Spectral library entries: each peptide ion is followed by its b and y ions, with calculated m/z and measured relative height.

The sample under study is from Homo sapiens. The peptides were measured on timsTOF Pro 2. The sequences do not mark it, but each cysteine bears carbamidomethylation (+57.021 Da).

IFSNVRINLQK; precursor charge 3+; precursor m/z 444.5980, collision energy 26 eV
388.255 52 y3
472.769 42 b8(2+)
492.801 83 y8(2+)
502.298 22 y4
536.317 100 y9(2+)
609.851 84 y10(2+)
717.404 18 b6
771.484 43 y6
870.552 37 y7
944.531 43 b8
984.595 22 y8
1071.627 28 y9

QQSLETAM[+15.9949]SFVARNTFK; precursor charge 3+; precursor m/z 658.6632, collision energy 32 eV
294.181 22 y2
344.156 25 b3
395.229 19 y3
457.241 7 b4
535.293 42 y9(2+)
608.811 34 y10(2+)
644.329 33 y11(2+)
665.373 38 y5
694.853 46 y12(2+)
733.359 24 b13(2+)
736.410 50 y6
759.375 100 y13(2+)
790.380 30 b14(2+)
815.917 22 y14(2+)
835.478 38 y7
840.904 33 b15(2+)
859.433 28 y15(2+)
923.462 47 y16(2+)
982.547 23 y8
1069.579 22 y9
1388.699 18 y12

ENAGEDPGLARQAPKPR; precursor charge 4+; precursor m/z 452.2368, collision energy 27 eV
426.762 34 y7(2+)
462.280 15 y8(2+)
497.319 30 y4
518.822 40 y9(2+)
547.333 100 y10(2+)
568.357 25 y5
595.859 61 y11(2+)
653.373 40 y12(2+)
696.415 38 y6
717.894 72 y13(2+)
746.405 40 y14(2+)